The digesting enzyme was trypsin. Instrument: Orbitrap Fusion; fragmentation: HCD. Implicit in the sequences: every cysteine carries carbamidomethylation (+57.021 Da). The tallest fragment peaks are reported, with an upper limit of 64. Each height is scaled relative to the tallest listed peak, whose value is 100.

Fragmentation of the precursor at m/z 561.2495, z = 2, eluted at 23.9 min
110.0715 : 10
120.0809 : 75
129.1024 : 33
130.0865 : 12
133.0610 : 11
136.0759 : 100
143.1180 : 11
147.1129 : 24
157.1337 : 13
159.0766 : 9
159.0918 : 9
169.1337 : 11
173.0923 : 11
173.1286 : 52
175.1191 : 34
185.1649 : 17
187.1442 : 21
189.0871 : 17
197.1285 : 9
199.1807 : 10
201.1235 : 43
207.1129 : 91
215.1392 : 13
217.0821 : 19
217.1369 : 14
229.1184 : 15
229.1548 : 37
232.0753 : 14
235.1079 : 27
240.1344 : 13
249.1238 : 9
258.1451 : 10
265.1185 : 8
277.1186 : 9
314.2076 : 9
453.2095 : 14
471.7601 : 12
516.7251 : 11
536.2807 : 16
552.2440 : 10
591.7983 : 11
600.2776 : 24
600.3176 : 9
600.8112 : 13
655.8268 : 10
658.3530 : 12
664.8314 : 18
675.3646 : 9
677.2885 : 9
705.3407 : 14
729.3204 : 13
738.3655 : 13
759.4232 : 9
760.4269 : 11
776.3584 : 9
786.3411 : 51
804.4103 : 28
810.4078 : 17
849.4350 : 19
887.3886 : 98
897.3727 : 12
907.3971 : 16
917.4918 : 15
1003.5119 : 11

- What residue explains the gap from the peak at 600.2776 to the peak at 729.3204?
  The peaks are 129.0428 apart, matching glutamate (E) with residue mass 129.0426.

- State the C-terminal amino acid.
  R (arginine).

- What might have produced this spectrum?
  AYTGEFYDR [confident]

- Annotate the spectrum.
  m/z 136.0759: Imm-Y
m/z 887.3886: y7
m/z 207.1129: a2
m/z 120.0809: Imm-F
m/z 786.3411: y6
m/z 175.1191: y1
m/z 235.1079: b2
m/z 600.2776: y4
m/z 453.2095: y3
m/z 729.3204: y5
m/z 516.7251: y8-H2O++
m/z 552.2440: parent-H2O++
m/z 159.0766: internal TG
m/z 277.1186: internal EF
m/z 249.1238: internal EF-CO
m/z 265.1185: internal YT

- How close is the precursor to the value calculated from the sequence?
  The calculated m/z equals 561.2485; accordingly, the error equals +1.7 ppm.

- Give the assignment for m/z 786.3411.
  The signal at m/z 786.3411 corresponds to y6, namely the last 6 residues (GEFYDR), charge 1+.